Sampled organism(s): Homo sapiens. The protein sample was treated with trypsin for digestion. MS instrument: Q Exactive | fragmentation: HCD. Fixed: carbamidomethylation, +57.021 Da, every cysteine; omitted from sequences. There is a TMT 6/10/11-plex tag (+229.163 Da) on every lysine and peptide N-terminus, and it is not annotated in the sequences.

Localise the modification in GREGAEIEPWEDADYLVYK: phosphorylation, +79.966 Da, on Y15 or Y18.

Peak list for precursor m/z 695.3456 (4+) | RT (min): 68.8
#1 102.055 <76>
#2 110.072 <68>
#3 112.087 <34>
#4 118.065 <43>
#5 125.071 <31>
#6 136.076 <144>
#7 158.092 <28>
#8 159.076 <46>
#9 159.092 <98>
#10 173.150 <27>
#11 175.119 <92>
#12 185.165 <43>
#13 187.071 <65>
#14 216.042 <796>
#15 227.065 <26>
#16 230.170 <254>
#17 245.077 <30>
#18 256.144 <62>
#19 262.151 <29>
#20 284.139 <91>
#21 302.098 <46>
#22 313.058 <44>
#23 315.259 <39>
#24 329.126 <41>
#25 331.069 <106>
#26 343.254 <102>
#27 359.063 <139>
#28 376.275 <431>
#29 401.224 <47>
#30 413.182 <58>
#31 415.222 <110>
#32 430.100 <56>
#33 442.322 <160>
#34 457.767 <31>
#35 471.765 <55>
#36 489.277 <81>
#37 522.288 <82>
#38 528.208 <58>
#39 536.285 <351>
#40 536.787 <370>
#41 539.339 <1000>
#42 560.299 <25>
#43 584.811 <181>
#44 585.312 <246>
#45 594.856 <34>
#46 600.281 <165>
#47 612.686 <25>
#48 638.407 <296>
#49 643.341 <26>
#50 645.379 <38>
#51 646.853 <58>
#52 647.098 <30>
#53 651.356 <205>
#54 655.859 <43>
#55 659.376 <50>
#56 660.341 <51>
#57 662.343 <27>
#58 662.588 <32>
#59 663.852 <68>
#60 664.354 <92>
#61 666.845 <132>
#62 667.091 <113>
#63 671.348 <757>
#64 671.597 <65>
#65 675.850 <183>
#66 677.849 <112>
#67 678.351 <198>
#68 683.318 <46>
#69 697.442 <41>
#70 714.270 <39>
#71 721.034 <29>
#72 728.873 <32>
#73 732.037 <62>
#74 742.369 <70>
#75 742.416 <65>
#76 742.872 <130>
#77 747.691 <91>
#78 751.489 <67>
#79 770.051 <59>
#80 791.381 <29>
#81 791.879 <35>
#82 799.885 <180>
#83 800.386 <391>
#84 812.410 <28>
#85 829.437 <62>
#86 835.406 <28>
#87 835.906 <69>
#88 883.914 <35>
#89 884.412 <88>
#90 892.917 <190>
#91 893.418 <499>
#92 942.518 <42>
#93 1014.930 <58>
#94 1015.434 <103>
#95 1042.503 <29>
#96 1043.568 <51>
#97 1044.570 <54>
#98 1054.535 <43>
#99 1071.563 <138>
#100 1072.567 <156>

Modification at Y15 explains y2 at 539.339, y3 at 638.407 and y4 at 751.489; modification at Y18 does not. Modified at Y15: GREGAEIEPWEDADY[+79.9663]LVYK.

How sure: 99%
Explained peaks: y1 (376.275); y2 (539.339); y3 (638.407); y4 (751.489); b6 (829.437); b6++ (415.222); b7 (942.518); b7++ (471.765); b8 (1071.563); b8++ (536.285); b9++ (584.811); b10++ (677.849); b11++ (742.369); b12++ (799.885); b13++ (835.406); b14++ (892.917); b6-NH3 (812.410); b8-NH3 (1054.535); b14-H2O++ (883.914); b14-NH3++ (884.412); a8 (1043.568); int(DAD) (302.098); int(EPW) (413.182); int(ADY[+79.9663]) (430.100); int(PWED) (528.208); int(PWEDAD) (714.270); immonium E (102.055); immonium R-NH3 (112.087); immonium Y (136.076); immonium W (159.092); immonium Y(ph) (216.042); tag ion (230.170); b8++ iso1 (536.787); b9++ iso1 (585.312); a8 iso1 (1044.570); b8 iso1 (1072.567)